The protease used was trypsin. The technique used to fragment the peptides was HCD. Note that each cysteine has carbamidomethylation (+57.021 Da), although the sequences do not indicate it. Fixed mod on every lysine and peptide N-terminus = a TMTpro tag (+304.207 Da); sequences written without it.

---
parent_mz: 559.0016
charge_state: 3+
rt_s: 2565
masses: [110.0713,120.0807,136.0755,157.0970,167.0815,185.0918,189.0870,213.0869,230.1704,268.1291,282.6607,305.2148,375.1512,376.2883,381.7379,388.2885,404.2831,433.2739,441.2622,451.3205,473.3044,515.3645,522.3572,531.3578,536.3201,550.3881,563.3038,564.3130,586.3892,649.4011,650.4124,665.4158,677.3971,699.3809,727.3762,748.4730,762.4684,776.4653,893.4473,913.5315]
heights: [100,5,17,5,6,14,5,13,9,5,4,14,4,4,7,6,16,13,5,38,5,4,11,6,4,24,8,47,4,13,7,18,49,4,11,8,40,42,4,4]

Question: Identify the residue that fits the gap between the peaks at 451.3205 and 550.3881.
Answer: Difference 99.0676, in line with valine (V) (residue mass 99.0684).

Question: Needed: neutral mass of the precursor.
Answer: (m/z − 1.00728) × 3 = 1673.983 Da.

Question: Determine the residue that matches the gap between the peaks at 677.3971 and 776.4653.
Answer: A difference of 99.0682 is observed; it matches valine (V), residue mass 99.0684.

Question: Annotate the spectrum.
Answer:
* 451.32 = y_1 +K
* 550.39 = y_2 +V
* 665.42 = y_3 +D
* 762.47 = y_4 +P
* 381.74 = y_4++
* 404.28 = b_1 +V
* 564.31 = b_2 +C
* 677.40 = b_3 +L
* 776.47 = b_4 +V
* 913.53 = b_5 +H
* 563.30 = b_7++ +PD
* 441.26 = y_5-H2O++
* 376.29 = a_1
* 536.32 = a_2
* 649.40 = a_3
* 748.47 = a_4
* 185.09 = int. PD-CO
* 213.09 = int. PD
* 110.07 = immonium H
* 305.21 = cleaved tag

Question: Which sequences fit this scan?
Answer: VCLVHPDVK 99%

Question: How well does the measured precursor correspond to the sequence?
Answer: The calculated m/z is 559.0001, so the error is +2.7 ppm.